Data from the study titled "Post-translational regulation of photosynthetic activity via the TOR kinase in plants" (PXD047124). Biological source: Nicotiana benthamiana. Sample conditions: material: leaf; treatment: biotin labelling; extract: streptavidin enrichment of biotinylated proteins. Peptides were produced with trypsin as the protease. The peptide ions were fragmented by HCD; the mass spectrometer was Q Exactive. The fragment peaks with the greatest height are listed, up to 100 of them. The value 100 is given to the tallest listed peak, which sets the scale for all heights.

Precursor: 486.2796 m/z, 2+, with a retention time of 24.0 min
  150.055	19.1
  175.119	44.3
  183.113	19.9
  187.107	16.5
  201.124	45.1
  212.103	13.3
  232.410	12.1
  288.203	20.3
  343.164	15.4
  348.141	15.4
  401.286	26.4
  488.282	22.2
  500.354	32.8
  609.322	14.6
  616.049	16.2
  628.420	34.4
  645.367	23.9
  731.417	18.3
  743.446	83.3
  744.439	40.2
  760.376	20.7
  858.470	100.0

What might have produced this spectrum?
LDDQVLLR, 99%

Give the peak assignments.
{"175.12": "y1", "201.12": "a2", "288.20": "y2", "343.16": "int. DQV", "401.29": "y3", "500.35": "y4", "743.45": "y6", "858.47": "y7"}

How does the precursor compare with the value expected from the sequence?
By calculation the m/z is 486.2796, which means an error of -0.1 ppm.

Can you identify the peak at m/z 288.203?
The signal at m/z 288.203 is annotated y2: the last 2 residues (LR), charge 1+.

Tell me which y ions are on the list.
y1, y2, y3, y4, y6 and y7.

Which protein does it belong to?
Uncharacterized protein LOC104247436 isoform X1 (LOC104247436, A0A1U7YIJ7, Nicotiana sylvestris), residues 377 to 384 (other genes whose proteins hold it: 2).